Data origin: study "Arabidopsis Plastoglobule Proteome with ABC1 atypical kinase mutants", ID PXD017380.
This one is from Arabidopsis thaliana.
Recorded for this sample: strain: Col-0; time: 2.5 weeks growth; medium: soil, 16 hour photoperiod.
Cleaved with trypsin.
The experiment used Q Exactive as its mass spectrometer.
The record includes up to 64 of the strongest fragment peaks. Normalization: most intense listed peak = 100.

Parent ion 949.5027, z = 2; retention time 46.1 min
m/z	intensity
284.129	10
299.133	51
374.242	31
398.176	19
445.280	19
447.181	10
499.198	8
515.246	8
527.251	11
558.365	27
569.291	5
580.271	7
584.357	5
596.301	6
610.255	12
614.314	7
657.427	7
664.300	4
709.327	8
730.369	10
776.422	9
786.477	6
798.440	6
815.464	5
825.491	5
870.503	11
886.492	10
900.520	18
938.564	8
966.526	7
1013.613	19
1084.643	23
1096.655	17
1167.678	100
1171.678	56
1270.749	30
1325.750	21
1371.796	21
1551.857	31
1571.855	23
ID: YYAETVSALNEVLAK[Carbamidomethyl]LG
Match probability: 70%
Ion assignments:
374.24,y3
445.28,y4
558.37,y5
657.43,y6
786.48,y7
900.52,y8
1013.61,y9
1084.64,y10
1171.68,y11
1270.75,y12
1371.80,y13
398.18,b3
610.26,b5-18
709.33,b6-18